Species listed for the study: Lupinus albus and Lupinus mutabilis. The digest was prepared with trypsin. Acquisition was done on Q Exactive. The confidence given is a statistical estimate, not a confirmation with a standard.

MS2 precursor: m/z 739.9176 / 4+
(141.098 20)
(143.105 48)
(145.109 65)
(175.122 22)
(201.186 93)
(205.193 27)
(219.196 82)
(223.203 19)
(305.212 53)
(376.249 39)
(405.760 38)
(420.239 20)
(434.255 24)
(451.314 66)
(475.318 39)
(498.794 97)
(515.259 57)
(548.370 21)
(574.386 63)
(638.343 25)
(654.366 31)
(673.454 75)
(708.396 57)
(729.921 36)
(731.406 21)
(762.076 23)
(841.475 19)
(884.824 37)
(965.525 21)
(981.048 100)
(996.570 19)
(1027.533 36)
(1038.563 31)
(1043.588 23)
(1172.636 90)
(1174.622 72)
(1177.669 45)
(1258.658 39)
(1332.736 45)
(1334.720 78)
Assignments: {"y(13)++": 981.048, "b(7)++": 498.794, "b(4)+": 673.454, "y(1)+": 451.314, "b(3)+": 574.386, "cleaved tag": 305.212, "b(1)+": 376.249, "b(2)+": 475.318, "b(5)++": 405.760, "y(13)+++": 654.366, "y(14)++": 1038.563, "y(16)+++": 762.076, "b(7)+": 996.570}
Plausible peptides:
  (+304.21)-AVVVHADPDDLGK(+304.21)GGHELSK(+304.21), 90%
Elemental formula: C109[13C]21H214N35[15N]3O39
Error: -4.5 ppm
Explained intensity: 37%
Backbone bonds with an ion: 8 of 19
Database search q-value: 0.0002
Measured neutral mass: 2955.641 Da